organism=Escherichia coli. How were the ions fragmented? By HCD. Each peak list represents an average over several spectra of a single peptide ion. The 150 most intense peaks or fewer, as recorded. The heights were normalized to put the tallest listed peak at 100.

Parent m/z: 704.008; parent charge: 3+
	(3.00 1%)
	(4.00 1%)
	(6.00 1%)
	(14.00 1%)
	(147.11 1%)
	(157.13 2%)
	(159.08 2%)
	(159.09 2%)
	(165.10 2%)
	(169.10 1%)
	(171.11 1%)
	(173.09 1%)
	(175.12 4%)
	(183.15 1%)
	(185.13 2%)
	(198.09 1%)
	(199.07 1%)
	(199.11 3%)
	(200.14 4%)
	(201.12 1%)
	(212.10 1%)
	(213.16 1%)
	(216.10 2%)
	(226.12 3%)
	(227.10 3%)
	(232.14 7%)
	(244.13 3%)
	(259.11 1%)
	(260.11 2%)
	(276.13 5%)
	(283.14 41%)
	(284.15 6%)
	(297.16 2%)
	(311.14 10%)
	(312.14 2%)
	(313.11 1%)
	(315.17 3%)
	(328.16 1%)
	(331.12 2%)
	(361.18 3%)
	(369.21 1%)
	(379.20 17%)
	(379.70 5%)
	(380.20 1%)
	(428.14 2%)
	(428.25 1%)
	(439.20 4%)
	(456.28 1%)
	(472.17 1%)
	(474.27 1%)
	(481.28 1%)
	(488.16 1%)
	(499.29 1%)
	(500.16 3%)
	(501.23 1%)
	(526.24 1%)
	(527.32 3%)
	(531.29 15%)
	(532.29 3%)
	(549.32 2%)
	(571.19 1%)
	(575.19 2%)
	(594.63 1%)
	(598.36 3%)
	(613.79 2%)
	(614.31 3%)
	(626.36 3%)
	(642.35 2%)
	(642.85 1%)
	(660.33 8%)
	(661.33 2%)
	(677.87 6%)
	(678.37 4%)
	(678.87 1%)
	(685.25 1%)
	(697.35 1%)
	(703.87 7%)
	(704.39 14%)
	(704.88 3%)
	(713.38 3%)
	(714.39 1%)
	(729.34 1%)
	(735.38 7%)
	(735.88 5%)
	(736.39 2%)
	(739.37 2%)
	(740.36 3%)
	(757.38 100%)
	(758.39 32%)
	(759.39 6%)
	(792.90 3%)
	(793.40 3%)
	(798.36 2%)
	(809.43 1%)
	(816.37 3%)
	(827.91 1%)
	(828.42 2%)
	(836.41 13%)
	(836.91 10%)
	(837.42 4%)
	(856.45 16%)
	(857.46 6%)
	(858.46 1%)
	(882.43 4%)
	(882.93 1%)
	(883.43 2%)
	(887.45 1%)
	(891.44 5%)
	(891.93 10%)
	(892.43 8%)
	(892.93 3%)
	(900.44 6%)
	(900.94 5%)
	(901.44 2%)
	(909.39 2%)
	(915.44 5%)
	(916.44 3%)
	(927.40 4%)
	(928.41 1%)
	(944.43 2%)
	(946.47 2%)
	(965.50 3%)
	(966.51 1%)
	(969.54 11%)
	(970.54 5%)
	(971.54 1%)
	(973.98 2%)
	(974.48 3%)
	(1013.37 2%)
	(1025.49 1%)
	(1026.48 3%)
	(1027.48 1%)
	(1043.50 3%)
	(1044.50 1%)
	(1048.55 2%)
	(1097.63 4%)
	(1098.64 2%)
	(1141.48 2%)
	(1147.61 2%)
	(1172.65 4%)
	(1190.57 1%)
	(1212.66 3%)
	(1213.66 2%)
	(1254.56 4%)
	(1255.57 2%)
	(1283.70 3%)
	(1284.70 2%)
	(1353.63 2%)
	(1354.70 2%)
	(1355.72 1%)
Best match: YFQSDN[+0.9840]AADKLVPEGIEGR 0.99
Mods: deamidation on N6 | Calculated monoisotopic mass: 2109.0015 Da | Share of listed intensity explained: 75% | Bonds covered: 18 of 18 | Species: Escherichia coli | Residues whose order the peaks leave open: none
Fragment annotation:
| m/z | ion |
|---|---|
| 171.11 | internal-GI |
| 175.12 | y1 |
| 198.09 | internal-QS-H2O |
| 199.11 | internal-PE-CO |
| 213.16 | internal-LV |
| 216.10 | internal-QS |
| 227.10 | internal-PE |
| 232.14 | y2 |
| 244.13 | internal-DK |
| 276.13 | internal-FQ |
| 283.14 | a2 |
| 284.15 | a2 13C |
| 311.14 | b2 |
| 312.14 | b2 13C |
| 313.11 | internal-QSD-H2O |
| 315.17 | internal-ADK |
| 331.12 | internal-QSD |
| 361.18 | y3 |
| 379.20 | y7 2+ |
| 379.70 | y7 2+ 13C |
| 380.20 | y7 2+ 13C2 |
| 428.25 | internal-ADKL |
| 439.20 | b3 |
| 456.28 | internal-DKLV |
| 474.27 | y4 |
| 531.29 | y5 |
| 532.29 | y5 13C |
| 549.32 | y10 2+ |
| 642.35 | y12 2+ |
| 642.85 | y12 2+ 13C |
| 660.33 | y6 |
| 661.33 | y6 13C |
| 677.87 | y13 2+ |
| 678.37 | y13 2+ 13C |
| 678.87 | y13 2+ 13C2 |
| 735.38 | y14 2+ |
| 735.88 | y14 2+ 13C |
| 736.39 | y14 2+ 13C2 |
| 739.37 | y7-H2O |
| 740.36 | y7-NH3 |
| 757.38 | y7 |
| 758.39 | y7 13C |
| 759.39 | y7 13C2 |
| 792.90 | y15 2+ |
| 793.40 | y15 2+ 13C |
| 836.41 | y16 2+ |
| 836.91 | y16 2+ 13C |
| 837.42 | y16 2+ 13C2 |
| 856.45 | y8 |
| 857.46 | y8 13C |
| 858.46 | y8 13C2 |
| 891.44 | y17-H2O 2+ |
| 891.93 | y17-NH3 2+ |
| 892.43 | y17-NH3 2+ 13C |
| 892.93 | y17-NH3 2+ 13C2 |
| 900.44 | y17 2+ |
| 900.94 | y17 2+ 13C |
| 901.44 | y17 2+ 13C2 |
| 969.54 | y9 |
| 970.54 | y9 13C |
| 971.54 | y9 13C2 |
| 973.98 | y18 2+ |
| 974.48 | y18 2+ 13C |
| 1097.63 | y10 |
| 1098.64 | y10 13C |
| 1141.48 | b10 |
| 1212.66 | y11 |
| 1213.66 | y11 13C |
| 1254.56 | b11 |
| 1255.57 | b11 13C |
| 1283.70 | y12 |
| 1284.70 | y12 13C |
| 1353.63 | b12 |